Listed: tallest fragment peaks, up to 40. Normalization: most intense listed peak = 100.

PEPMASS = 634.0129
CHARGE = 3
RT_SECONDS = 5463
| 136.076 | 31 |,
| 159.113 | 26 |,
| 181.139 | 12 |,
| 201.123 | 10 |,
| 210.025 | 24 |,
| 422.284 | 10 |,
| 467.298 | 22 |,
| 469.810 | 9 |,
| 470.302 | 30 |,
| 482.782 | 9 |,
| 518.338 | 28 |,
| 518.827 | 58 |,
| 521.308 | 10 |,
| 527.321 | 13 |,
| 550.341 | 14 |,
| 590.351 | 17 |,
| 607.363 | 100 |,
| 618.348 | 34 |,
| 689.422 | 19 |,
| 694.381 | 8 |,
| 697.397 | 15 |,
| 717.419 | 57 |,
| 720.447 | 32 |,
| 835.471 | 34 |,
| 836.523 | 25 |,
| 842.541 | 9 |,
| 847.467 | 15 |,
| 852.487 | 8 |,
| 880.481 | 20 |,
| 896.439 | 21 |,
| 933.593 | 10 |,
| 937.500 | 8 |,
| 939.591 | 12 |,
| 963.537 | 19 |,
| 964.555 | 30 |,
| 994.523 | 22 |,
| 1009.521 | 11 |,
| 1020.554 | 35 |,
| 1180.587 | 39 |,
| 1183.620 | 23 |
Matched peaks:
| m/z | ion |
|---|---|
| 181.14 | y1 |
| 422.28 | y3 |
| 550.34 | y4 |
| 607.36 | y5 |
| 720.45 | y6 |
| 835.47 | y7 |
| 963.54 | y9 |
| 1020.55 | y10 |
| 1183.62 | y11 |
| 618.35 | b5 |
| 717.42 | b6 |
| 880.48 | b7 |
| 937.50 | b8 |
| 994.52 | b9 |
| 1180.59 | b11 |
| 590.35 | a5 |
| 689.42 | a6 |
| 852.49 | a7 |
| 136.08 | immonium Y |
Best candidate: VR[Label:13C(6)]PC[Carbamidomethyl]VVYGGADIGQQIR[Label:13C(6)], 99%
Molecular formula: C69[13C]12H134N26O24S
Mass error: -1.0 ppm
Bonds covered: 11 of 16
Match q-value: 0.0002
Precursor neutral mass: 1899.017 Da

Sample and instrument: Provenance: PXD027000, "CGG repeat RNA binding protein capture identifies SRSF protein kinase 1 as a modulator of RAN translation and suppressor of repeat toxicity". The biological source of the sample is Homo sapiens. Experimental condition: strain: HEK293T; material: cells; extract: FLAG pull-down of PP7-tagged RNA. Proteins were subjected to digestion with trypsin. Tandem mass spectra were obtained on Orbitrap Fusion by means of HCD fragmentation.